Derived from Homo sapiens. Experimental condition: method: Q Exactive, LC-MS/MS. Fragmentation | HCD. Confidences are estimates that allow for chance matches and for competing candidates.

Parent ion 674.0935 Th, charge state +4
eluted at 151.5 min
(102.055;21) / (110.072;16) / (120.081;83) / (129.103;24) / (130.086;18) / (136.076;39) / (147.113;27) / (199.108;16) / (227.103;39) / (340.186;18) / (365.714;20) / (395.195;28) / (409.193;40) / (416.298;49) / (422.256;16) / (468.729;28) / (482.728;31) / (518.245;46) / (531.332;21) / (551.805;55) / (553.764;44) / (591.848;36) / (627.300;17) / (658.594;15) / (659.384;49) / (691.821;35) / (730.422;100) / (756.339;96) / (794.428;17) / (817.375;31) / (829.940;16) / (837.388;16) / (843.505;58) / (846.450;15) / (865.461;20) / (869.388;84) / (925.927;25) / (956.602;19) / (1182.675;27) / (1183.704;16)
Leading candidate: YM(ox)VRGGHFAAFEEPELLAQDIRK, 99%
Modifications: oxidation on M2
Molecular formula: C121H185N33O35S
Intensity explained: 86%
Protein: Epoxide hydrolase 1 (EPHX1, P07099)
Location: 425-447
Observed mass: 2692.345 Da
Peak annotations: Imm-E 102.055 | Imm-H 110.072 | Imm-F 120.081 | y1-H2O 129.103 | y1-NH3 130.086 | Imm-Y 136.076 | y1 147.113 | internal EP-CO 199.108 | internal EP 227.103 | internal PEL 340.186 | y6++ 365.714 | b7++ 409.193 | y3 416.298 | y7++ 422.256 | b8++ 482.728 | b9++ 518.245 | y4 531.332 | b10++ 553.764 | y10++ 591.848 | b11++ 627.300 | y5 659.384 | b12++ 691.821 | y6 730.422 | b13++ 756.339 | y13++ 794.428 | b7 817.375 | y14++ 829.940 | y7 843.505 | y15++ 865.461 | b15++ 869.388 | b16++ 925.927 | y10 1182.675